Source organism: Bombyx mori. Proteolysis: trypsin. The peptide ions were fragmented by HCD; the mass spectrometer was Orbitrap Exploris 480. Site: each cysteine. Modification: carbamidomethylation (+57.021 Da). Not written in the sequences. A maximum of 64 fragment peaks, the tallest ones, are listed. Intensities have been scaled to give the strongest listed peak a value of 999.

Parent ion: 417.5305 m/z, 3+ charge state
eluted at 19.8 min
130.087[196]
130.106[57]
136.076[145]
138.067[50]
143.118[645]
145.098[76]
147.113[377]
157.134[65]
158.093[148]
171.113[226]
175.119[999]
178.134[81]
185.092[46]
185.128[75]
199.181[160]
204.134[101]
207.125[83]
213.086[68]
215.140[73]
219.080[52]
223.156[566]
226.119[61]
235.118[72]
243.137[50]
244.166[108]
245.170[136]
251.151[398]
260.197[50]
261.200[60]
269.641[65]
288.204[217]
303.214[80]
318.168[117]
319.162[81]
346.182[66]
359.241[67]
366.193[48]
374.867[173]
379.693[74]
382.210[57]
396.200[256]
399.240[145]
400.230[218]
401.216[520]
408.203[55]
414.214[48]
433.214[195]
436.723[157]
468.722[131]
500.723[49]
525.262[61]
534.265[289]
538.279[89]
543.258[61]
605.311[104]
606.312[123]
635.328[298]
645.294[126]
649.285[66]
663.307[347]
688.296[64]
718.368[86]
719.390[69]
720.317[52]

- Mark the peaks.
  158.09 is y1-NH3, 175.12 is y1, 223.16 is a2, 235.12 is b4(2+), 251.15 is b2, 269.64 is y4(2+), 318.17 is y5(2+), 396.20 is p-CH4SO(3+), 401.22 is y3, 468.72 is y8-CH4SO(2+), 500.72 is y8(2+), 538.28 is y4, 635.33 is y5, 718.37 is y6-CH4SO

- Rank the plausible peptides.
  HIAM[Oxidation]M[Oxidation]PHPER 99%

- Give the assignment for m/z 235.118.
  m/z 235.118, ion b4(2+), the first 4 residues (HIAM), charge 2+.

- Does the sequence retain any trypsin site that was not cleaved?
  None were missed.

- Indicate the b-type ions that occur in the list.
  b2 and b4.

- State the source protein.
  Phosphoribosylformylglycinamidine synthase (A0A8R1WNH8), residues 1290 to 1299.